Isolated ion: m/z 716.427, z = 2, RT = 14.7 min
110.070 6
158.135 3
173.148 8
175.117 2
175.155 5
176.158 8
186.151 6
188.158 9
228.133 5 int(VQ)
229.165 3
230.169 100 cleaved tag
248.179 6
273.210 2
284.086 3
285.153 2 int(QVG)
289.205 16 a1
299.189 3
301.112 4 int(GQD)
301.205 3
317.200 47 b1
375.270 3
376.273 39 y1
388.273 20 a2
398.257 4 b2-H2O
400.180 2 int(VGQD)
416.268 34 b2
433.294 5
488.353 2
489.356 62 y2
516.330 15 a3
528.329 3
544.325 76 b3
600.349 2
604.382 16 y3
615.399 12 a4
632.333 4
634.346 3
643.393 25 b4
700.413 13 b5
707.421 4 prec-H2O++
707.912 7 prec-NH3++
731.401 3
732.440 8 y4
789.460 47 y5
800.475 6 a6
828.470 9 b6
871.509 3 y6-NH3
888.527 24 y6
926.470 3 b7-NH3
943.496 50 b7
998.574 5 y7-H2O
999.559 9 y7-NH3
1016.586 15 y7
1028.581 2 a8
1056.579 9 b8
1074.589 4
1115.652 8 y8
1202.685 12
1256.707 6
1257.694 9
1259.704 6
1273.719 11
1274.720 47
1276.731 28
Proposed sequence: (+229.16)-SVQVGQDLK(+229.16)
ID confidence: 0.99
Monoisotopic mass: 1430.8499 Da
Bond coverage: 8 of 8
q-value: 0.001
Termini: one end was not made by the enzyme

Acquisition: Proteolysis was carried out with trypsin. Fragmentation: HCD.